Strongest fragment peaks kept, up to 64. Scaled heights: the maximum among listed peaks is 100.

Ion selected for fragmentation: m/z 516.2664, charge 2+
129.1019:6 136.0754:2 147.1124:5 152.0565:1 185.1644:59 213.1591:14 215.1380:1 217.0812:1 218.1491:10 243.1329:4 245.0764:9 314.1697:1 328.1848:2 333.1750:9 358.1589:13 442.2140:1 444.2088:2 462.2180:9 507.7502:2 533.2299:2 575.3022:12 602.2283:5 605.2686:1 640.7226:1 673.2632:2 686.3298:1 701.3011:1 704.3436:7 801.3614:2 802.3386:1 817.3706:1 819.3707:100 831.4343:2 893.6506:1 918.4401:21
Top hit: LVDELEDAK
Confidence: 99%
Modified residues: none
Calculated monoisotopic mass: 1030.5183 Da
Error: -0.0 ppm
Matched intensity: 93%
Bond coverage: 8 of 8
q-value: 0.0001
Measured neutral mass: 1030.518 Da
Order not shown by the fragments: none
Fragment assignments: 129.1019 (y(1)-H2O), 147.1124 (y(1)), 185.1644 (a(2)), 213.1591 (b(2)), 215.1380 (EL-CO internal), 217.0812 (DE-CO internal), 218.1491 (y(2)), 243.1329 (EL internal), 245.0764 (DE internal), 328.1848 (b(3)), 333.1750 (y(3)), 358.1589 (DEL internal), 444.2088 (y(4)-H2O), 462.2180 (y(4)), 507.7502 (precursor-NH3^2), 575.3022 (y(5)), 686.3298 (y(6)-H2O), 704.3436 (y(6)), 801.3614 (y(7)-H2O), 802.3386 (y(7)-NH3), 819.3707 (y(7)), 918.4401 (y(8))

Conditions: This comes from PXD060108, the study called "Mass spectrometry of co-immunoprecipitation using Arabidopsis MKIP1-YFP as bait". The sample originates from Arabidopsis thaliana. Sample conditions: strain: Col-0; extract: anti-YFP co-immunoprecipitate. Proteins were cut into peptides with trypsin. The instrument in this experiment was Q Exactive. Fragment peaks have been charge-reduced to 1+ wherever their charge could be determined.